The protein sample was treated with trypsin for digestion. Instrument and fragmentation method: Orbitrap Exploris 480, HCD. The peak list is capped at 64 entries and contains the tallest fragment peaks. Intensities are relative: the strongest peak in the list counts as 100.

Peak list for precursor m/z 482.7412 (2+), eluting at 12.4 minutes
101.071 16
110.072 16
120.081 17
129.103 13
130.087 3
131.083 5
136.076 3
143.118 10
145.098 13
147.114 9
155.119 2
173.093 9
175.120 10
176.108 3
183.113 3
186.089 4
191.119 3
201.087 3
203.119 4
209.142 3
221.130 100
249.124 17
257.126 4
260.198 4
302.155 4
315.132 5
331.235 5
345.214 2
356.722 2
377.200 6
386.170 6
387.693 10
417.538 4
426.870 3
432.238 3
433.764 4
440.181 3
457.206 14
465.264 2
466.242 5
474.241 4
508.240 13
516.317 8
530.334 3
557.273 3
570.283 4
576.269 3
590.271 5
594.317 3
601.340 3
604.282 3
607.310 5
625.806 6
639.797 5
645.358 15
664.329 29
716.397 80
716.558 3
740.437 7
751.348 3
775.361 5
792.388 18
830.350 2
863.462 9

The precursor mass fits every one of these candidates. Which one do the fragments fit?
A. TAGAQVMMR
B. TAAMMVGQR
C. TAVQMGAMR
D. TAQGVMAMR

TAQGVMAMR, option D.

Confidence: firm
Assignments: 101.071 = Imm-Q, 145.098 = a2, 173.093 = b2, 175.120 = y1, 377.200 = y3, 508.240 = y4, 570.283 = b6-H2O, 607.310 = y5, 664.329 = y6, 775.361 = y7-NH3, 792.388 = y7
Likely co-fragmented peptide: TFAENAAIK (2+, m/z 482.76): 147.114 = y1, 249.124 = b2, 260.198 = y2, 331.235 = y3, 516.317 = y5, 645.358 = y6, 716.397 = y7, 863.462 = y8